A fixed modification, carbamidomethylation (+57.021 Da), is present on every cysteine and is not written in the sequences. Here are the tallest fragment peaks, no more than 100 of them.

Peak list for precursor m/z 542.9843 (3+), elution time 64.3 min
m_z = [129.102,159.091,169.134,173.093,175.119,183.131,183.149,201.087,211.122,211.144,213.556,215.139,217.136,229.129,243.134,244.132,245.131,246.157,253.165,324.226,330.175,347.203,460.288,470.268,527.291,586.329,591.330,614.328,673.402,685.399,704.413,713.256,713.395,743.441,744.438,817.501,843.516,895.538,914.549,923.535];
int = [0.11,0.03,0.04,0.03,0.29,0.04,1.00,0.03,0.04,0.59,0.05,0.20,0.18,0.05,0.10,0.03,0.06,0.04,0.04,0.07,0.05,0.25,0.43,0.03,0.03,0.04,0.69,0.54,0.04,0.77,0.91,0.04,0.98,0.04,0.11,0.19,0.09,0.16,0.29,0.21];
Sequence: IRAESGVPIIMLTAR
Probability: 0.75
Could also be: IRAESGVPILMLTAR, probability 0.25
Measured neutral mass: 1625.931 Da
Fragment matches for the first candidate: {"173.093": "int(TA)", "175.119": "y(1)", "183.149": "int(PI-CO)", "201.087": "int(AE)", "211.144": "int(PI)", "215.139": "int(LT)", "217.136": "int(IM-CO)", "229.129": "y(2)-NH3", "244.132": "int(SGV)", "245.131": "int(IM)", "246.157": "y(2)", "253.165": "b(2)-NH3", "324.226": "int(PII)", "330.175": "y(3)-NH3", "347.203": "y(3)", "460.288": "y(4)", "470.268": "b(4)", "586.329": "a(6)", "591.330": "y(5)", "614.328": "b(6)", "685.399": "a(7)", "704.413": "y(6)", "713.395": "b(7)", "817.501": "y(7)", "895.538": "a(9)", "914.549": "y(8)", "923.535": "b(9)"}

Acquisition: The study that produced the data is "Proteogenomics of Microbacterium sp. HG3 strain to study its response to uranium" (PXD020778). Material from Microbacterium sp. was analysed. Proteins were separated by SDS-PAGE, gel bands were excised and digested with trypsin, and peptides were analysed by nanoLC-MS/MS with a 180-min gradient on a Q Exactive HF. Sample details: strain: HG3. Protein digestion was performed with trypsin. The data come from Q Exactive HF.